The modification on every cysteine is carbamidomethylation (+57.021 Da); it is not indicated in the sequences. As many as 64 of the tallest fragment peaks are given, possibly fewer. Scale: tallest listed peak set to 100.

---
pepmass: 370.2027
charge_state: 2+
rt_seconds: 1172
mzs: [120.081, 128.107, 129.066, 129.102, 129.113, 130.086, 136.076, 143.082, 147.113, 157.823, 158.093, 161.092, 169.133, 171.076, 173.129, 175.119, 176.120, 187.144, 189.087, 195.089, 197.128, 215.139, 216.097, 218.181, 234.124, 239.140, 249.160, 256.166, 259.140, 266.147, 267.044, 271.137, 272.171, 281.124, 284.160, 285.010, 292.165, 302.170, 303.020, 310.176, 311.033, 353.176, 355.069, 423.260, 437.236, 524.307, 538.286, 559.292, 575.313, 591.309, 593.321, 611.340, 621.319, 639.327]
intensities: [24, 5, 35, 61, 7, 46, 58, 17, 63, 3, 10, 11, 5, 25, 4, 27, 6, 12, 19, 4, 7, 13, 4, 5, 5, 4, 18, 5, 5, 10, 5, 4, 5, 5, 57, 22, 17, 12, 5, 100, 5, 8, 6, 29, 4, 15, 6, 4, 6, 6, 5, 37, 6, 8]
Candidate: GASTLYK
P(correct): 0.99
Molecular formula: C33H54N8O11
Precursor mass error: -0.5 ppm
Intensity explained: 69%
Backbone bonds with an ion: 5 of 6
Protein: Elongation factor P-like protein (PMI0835, B4ETA2)
Species: Proteus mirabilis
Measured neutral mass: 738.391 Da
Ions assigned:
147.113 y1
310.176 y2
423.260 y3
524.307 y4
611.340 y5
129.066 b2
216.097 b3
129.102 y1-H2O
130.086 y1-NH3
292.165 y2-H2O
161.092 internal ST-CO
171.076 internal ST-H2O
187.144 internal TL-CO
189.087 internal ST
197.128 internal TL-H2O
215.139 internal TL
284.160 internal STL-H2O
302.170 internal STL
136.076 imm Y

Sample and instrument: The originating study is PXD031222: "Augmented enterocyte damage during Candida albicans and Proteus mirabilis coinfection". The study's record names Candida albicans and Proteus mirabilis HI4320. Recorded for this sample: strain: HI4320; medium: KBM cell culture medium; treatment: none (unconditioned medium); time: 5 h. Peptides were produced with trypsin as the protease. The mass spectrometer used for acquisition was Q Exactive HF.